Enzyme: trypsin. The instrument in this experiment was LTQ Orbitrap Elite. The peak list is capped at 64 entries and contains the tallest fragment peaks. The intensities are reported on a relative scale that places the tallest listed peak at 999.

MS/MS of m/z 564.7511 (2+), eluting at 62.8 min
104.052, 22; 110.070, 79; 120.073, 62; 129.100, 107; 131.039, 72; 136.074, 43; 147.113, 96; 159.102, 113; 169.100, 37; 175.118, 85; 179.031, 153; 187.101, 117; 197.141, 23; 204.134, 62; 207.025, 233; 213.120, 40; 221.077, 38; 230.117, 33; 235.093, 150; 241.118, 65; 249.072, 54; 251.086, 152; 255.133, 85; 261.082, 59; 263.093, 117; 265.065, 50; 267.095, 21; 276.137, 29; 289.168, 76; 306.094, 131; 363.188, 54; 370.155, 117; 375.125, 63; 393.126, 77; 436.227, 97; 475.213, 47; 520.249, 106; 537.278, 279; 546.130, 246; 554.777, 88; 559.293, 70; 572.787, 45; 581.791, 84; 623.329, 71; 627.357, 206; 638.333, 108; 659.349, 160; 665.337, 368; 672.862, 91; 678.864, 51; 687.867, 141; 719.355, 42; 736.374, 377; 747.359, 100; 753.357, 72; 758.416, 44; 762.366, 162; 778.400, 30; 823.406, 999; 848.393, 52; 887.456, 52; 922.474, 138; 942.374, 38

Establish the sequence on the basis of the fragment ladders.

The neutral mass calculated from the precursor m/z 564.7511 and charge 2+ is 1127.488 Da.

Start at 19.018 (water plus a proton) and follow the y series from the C-terminus:
y1 175.118: +156.100 = R
y3 436.227: +261.109 = maybe F + N; order not shown
y4 537.278: +101.051 = T
y5 665.337: +128.059 = Q
y6 736.374: +71.037 = A
y7 823.406: +87.032 = S
y8 922.474: +99.068 = V
From the end of the y ladder to the whole peptide (MH+): 206.02 = maybe C(+45.99) + G; order not shown

Here is the b series, read from the N-terminus and starting from a proton (1.007):
b2 207.025: +206.018 = maybe C(+45.99) + G; order not shown
b3 306.094: +99.069 = V
b4 393.126: +87.032 = S

From these steps alone: [206.018]VSAQT[261.109]R.

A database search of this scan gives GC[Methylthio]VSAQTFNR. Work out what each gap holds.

The gap of 206.018 is GC[Methylthio], calculated 206.018.
The gap of 261.109 is FN, calculated 261.111.
The peptide's calculated mass is 1127.485 Da.

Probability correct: 99%
Fragment annotation:
- y1, 175.118
- y3, 436.227
- y4, 537.278
- y5, 665.337
- y6, 736.374
- y7, 823.406
- y8, 922.474
- b2, 207.025
- b3, 306.094
- b4, 393.126
- y4-NH3, 520.249
- a2, 179.031
- internal-C[Methylthio]V-CO, 221.077
- internal-C[Methylthio]V, 249.072